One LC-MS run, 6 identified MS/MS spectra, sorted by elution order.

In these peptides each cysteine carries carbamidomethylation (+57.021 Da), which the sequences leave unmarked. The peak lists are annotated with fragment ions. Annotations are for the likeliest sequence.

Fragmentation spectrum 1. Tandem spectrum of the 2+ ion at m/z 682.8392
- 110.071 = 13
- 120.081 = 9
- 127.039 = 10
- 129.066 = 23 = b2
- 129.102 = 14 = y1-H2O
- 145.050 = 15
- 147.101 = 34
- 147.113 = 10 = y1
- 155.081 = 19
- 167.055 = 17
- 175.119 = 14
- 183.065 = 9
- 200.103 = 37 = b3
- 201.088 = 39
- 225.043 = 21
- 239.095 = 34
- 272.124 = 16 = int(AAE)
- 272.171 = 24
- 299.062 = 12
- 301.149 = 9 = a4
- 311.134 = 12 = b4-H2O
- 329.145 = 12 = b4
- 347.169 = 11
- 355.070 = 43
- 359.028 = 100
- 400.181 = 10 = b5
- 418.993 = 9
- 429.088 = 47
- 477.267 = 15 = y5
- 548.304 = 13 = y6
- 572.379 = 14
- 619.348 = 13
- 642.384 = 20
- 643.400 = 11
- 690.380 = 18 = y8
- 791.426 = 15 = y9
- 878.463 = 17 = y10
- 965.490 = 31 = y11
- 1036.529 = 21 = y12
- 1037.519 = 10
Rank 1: GAAEASSTAAASATAK
Estimated confidence: 0.99

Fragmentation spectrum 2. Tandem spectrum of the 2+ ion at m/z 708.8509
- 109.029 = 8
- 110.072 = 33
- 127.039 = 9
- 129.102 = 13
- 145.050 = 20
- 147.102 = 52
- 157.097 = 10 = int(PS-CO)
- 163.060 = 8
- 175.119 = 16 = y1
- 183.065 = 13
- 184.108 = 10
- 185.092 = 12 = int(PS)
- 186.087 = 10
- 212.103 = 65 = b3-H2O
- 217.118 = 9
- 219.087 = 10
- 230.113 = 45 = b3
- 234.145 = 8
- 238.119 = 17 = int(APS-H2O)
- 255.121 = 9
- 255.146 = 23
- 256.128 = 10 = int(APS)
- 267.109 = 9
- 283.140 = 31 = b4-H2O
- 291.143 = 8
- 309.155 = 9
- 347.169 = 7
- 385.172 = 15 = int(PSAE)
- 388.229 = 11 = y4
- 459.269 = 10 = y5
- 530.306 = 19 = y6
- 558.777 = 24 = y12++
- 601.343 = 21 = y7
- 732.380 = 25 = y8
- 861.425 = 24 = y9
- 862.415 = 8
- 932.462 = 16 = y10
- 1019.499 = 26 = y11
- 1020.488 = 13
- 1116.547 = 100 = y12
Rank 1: AGTAPSAEMAAAAAAR
Estimated confidence: 0.99

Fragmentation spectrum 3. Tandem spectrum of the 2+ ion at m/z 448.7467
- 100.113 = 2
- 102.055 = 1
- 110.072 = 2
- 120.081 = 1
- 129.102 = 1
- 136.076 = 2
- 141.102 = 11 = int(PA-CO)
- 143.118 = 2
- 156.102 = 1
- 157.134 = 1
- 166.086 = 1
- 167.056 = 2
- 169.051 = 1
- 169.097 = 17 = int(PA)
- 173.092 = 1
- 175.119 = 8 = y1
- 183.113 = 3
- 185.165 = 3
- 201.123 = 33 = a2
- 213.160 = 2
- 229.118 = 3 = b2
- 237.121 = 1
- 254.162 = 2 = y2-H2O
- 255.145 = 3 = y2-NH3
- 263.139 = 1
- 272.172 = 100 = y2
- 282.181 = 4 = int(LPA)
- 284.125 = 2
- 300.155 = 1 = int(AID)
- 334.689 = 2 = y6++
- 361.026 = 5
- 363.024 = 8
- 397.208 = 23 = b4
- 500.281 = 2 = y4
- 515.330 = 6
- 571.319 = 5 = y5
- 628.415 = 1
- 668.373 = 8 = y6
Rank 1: DLPAIDPR
Estimated confidence: 0.99

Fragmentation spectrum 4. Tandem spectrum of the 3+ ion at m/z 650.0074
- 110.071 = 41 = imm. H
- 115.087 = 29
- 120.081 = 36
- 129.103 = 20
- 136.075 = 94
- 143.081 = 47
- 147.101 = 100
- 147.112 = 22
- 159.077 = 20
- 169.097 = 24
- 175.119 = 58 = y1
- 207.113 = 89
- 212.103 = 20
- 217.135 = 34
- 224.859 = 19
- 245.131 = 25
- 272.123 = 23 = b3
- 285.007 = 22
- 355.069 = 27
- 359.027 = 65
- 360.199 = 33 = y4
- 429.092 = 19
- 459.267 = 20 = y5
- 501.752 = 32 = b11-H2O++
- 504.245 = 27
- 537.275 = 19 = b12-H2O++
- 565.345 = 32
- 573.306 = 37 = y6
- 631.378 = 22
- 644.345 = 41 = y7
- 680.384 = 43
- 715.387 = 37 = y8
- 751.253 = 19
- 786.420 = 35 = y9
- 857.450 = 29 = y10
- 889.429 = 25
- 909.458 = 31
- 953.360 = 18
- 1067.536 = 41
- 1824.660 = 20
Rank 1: SPSPTHLAAASAAAAANVGAGR
Estimated confidence: 0.90

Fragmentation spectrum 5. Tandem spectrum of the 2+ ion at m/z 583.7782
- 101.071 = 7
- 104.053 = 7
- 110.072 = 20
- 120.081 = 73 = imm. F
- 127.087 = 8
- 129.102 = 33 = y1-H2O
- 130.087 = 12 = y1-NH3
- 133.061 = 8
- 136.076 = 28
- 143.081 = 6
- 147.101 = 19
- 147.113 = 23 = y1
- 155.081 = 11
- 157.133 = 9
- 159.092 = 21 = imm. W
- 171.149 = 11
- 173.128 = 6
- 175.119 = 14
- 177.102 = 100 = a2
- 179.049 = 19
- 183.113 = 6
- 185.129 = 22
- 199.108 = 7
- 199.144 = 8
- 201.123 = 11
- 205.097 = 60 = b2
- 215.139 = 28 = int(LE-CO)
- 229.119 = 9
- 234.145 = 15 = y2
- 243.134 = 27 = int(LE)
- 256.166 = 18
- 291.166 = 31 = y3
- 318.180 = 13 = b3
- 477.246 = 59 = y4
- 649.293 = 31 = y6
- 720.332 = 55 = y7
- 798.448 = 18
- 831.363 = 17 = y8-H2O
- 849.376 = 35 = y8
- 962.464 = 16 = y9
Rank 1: GFLEAGDWGSK
Estimated confidence: 0.99

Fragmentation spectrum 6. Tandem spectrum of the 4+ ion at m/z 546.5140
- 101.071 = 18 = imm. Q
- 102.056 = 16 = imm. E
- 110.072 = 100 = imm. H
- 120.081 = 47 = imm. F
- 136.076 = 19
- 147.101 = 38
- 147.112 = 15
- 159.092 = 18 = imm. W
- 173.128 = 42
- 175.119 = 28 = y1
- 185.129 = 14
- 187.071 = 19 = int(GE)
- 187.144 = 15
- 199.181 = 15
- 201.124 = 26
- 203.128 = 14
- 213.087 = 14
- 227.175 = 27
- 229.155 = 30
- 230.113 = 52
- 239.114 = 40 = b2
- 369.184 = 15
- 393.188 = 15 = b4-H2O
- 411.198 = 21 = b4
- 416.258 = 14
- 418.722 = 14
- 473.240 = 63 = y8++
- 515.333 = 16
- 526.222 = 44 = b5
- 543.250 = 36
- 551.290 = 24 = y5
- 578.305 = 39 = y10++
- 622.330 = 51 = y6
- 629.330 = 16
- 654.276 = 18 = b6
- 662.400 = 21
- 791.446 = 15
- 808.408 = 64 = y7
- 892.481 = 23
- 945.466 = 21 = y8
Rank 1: HTATDQSGETPLHWAATFGR
Estimated confidence: 0.99

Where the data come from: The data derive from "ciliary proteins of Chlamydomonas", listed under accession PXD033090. Derived from Chlamydomonas reinhardtii. Recorded for this sample: strain: 21gr (CC-1690, mt+); genotype: wild type; material: cilia. The protease used was trypsin. Recorded with HCD fragmentation (instrument: Q Exactive HF).